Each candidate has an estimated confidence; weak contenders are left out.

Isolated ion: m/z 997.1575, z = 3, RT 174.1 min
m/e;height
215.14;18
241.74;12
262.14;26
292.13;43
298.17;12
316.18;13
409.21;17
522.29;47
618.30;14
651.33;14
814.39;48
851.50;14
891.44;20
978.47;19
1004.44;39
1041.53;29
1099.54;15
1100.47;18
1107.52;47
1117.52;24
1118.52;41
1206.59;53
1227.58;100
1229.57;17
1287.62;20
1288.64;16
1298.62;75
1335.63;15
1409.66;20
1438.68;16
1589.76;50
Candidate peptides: {"TATNMVNNSAIVAIYQAGENIYELFDK": "confident"}
PTMs: none | Chemical formula: C132H205N33O44S | Calculated mass: 2988.4539 Da | Error: -1.1 ppm | Bonds covered: 13 of 26 | Source protein: ATP-dependent permease PDR12 (PDR12, Q02785) | Residues: 340-366
Fragment matches: 262.14 [y2] | 292.13 [internal YQ] | 409.21 [y3] | 522.29 [y4] | 618.30 [b6] | 651.33 [y5] | 814.39 [y6] | 1004.44 [b10] | 1041.53 [y8] | 1099.54 [b11-H2O] | 1117.52 [b11] | 1227.58 [y10] | 1287.62 [b13] | 1298.62 [y11] | 1409.66 [y12-NH3] | 1589.76 [y13]

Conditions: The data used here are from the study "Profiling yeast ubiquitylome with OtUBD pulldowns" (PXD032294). The sample was prepared from Saccharomyces cerevisiae. Experimental condition: material: whole cell lysate, affinity pulldown eluate; medium: YPD; time: mid-exponential phase. Proteolysis: trypsin. The data come from Q Exactive.